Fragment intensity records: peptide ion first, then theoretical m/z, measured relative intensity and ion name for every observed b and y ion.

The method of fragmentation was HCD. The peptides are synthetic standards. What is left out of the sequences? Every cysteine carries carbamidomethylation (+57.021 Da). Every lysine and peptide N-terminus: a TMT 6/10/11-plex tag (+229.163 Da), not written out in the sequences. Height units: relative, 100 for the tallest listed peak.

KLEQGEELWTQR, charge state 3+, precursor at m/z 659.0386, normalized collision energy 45
mz[175.119]=100 [y1] mz[294.218]=40 [b1^2]
mz[303.178]=21 [y2] mz[350.760]=17 [b2^2]
mz[404.225]=23 [y3] mz[415.281]=50 [b3^2]
mz[479.310]=29 [b4^2] mz[507.821]=35 [b5^2]
mz[572.342]=88 [b6^2] mz[587.428]=26 [b1]
mz[590.305]=24 [y4] mz[636.864]=91 [b7^2]
mz[693.406]=11 [b8^2] mz[700.512]=7 [b2]
mz[703.389]=34 [y5] mz[829.555]=13 [b3]
mz[832.431]=21 [y6] mz[900.998]=1 [b11^2]
mz[957.613]=6 [b4] mz[961.474]=6 [y7]
mz[1014.635]=4 [b5] mz[1018.495]=21 [y8]
mz[1143.677]=10 [b6] mz[1146.554]=13 [y9]
mz[1272.720]=11 [b7] mz[1275.596]=9 [y10]
mz[1385.804]=2 [b8] mz[1388.680]=11 [y11]

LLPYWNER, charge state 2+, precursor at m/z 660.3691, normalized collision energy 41
mz[175.119]=64 [y1] mz[304.162]=7 [y2]
mz[343.254]=100 [b1] mz[418.204]=6 [y3]
mz[456.338]=75 [b2] mz[553.391]=7 [b3]
mz[604.284]=9 [y4] mz[716.454]=32 [b4]
mz[767.347]=7 [y5] mz[864.400]=47 [y6]
mz[902.534]=2 [b5] mz[977.484]=19 [y7]
mz[1145.619]=8 [b7]

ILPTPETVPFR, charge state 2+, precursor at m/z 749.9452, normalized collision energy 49
mz[175.119]=47 [y1] mz[322.187]=3 [y2]
mz[343.254]=100 [b1] mz[419.240]=34 [y3]
mz[456.338]=46 [b2] mz[518.309]=9 [y4]
mz[553.391]=3 [b3] mz[619.356]=16 [y5]
mz[654.439]=16 [b4] mz[748.399]=1 [y6]
mz[845.452]=8 [y7] mz[880.534]=4 [b6]
mz[946.499]=1 [y8] mz[981.582]=2 [b7]
mz[1043.552]=8 [y9] mz[1156.636]=3 [y10]

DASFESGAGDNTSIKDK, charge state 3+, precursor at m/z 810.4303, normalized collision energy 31
mz[345.197]=24 [b1] mz[376.276]=67 [y1]
mz[416.234]=13 [b2] mz[424.784]=9 [y3^2]
mz[481.326]=6 [y4^2] mz[491.303]=11 [y2]
mz[503.266]=11 [b3] mz[524.842]=14 [y5^2]
mz[575.366]=11 [y6^2] mz[632.387]=100 [y7^2]
mz[650.335]=10 [b4] mz[689.901]=6 [y8^2]
mz[718.411]=14 [y9^2] mz[753.930]=6 [y10^2]
mz[779.377]=30 [b5] mz[782.441]=20 [y11^2]
mz[825.957]=33 [y12^2] mz[848.561]=16 [y3]
mz[866.409]=13 [b6] mz[890.478]=11 [y13^2]
mz[923.431]=9 [b7] mz[961.645]=7 [y4]
mz[964.012]=16 [y14^2] mz[969.994]=16 [b15^2]
mz[994.468]=13 [b8] mz[1007.528]=19 [y15^2]
mz[1027.508]=79 [b16^2] mz[1043.047]=24 [y16^2]
mz[1048.677]=10 [y5] mz[1051.489]=4 [b9]
mz[1149.724]=3 [y6] mz[1166.516]=56 [b10]
mz[1263.767]=3 [y7] mz[1280.559]=4 [b11]
mz[1381.607]=3 [b12] mz[1435.816]=3 [y9]

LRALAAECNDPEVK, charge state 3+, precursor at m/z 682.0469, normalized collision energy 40
mz[250.181]=6 [b2^2] mz[343.254]=8 [b1]
mz[351.223]=11 [y4^2] mz[376.276]=85 [y1]
mz[377.760]=6 [b5^2] mz[413.279]=8 [b6^2]
mz[475.344]=64 [y2] mz[477.800]=27 [b7^2]
mz[499.355]=5 [b2] mz[557.816]=14 [b8^2]
mz[604.387]=35 [y3] mz[614.837]=20 [b9^2]
mz[672.351]=59 [b10^2] mz[701.440]=100 [y4]
mz[754.514]=10 [b5] mz[825.551]=9 [b6]
mz[930.509]=5 [y6] mz[954.593]=21 [b7]
mz[1090.540]=4 [y7] mz[1343.694]=20 [b10]

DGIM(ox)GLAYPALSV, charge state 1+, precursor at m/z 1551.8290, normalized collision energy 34
mz[205.118]=4 [y2] mz[318.202]=4 [y3]
mz[345.197]=44 [b1] mz[402.219]=24 [b2]
mz[486.292]=25 [y5] mz[515.303]=62 [b3]
mz[649.356]=11 [y6] mz[662.338]=20 [b4]
mz[719.360]=29 [b5] mz[832.444]=65 [b6]
mz[903.481]=100 [b7] mz[1066.544]=58 [b8]
mz[1234.634]=9 [b10] mz[1347.718]=4 [b11]